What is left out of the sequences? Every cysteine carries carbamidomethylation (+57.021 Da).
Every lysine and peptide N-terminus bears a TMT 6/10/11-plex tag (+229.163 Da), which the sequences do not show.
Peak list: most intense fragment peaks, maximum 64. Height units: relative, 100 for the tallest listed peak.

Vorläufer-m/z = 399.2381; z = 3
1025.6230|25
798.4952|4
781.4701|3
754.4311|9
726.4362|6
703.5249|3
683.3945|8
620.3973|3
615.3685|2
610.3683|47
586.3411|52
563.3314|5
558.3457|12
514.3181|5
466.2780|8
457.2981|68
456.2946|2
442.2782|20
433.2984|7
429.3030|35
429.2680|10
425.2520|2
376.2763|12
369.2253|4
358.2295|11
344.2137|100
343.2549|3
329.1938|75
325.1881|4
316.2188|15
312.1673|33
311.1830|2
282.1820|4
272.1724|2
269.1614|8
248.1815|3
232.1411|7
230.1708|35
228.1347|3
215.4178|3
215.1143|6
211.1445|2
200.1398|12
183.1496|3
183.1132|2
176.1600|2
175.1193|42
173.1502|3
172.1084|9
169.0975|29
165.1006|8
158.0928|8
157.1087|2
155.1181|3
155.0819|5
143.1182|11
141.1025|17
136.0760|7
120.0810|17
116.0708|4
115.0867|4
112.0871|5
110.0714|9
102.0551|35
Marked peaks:
  175.1193 y1 +R
  232.1411 y2 +G
  329.1938 y3 +P
  165.1006 y3^2
  442.2782 y4 +L
  610.3683 y6 +PA
  344.2137 b1 +N
  457.2981 b2 +L
  586.3411 b3 +E
  683.3945 b4 +P
  754.4311 b5 +A
  157.1087 y1-H2O
  158.0928 y1-NH3
  215.1143 y2-NH3
  311.1830 y3-H2O
  312.1673 y3-NH3
  425.2520 y4-NH3
  316.2188 a1
  429.3030 a2
  558.3457 a3
  726.4362 a5
  141.1025 int. PA-CO
  155.0819 int. PG
  169.0975 int. PA
  183.1496 int. LP-CO
  211.1445 int. LP
  282.1820 int. PAL
  102.0551 imm(E)
  112.0871 imm(R-NH3)
  230.1708 cleaved tag
Assignment: NLEPALPGR
Match confidence: very strong, 99%
PTMs: only the fixed ones; Calculated monoisotopic mass: 1194.6924 Da; Share of listed intensity explained: 77%; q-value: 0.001; Taxon: Homo sapiens; Residues the ladder does not order: none

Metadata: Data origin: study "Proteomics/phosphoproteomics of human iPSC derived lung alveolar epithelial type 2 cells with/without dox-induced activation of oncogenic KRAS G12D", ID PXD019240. The sample was taken from Homo sapiens. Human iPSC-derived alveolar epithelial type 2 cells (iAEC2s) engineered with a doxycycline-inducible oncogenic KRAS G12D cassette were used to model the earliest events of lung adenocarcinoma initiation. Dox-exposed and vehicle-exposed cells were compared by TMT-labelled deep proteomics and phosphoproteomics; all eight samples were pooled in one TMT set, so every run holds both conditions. Sample conditions: strain: iPSC line with NKX2-1 GFP and SFTPC tdTomato reporters; material: iPSC-derived alveolar epithelial type 2 cells; genotype: doxycycline-inducible KRAS G12D in AAVS1; extract: whole proteome; tmt mix: doxycycline vs vehicle. Digest: trypsin. Acquisition was done on Q Exactive HF-X. These are deconvoluted peaks, so an ion of higher charge, the precursor included, can appear at its 1+ m/z.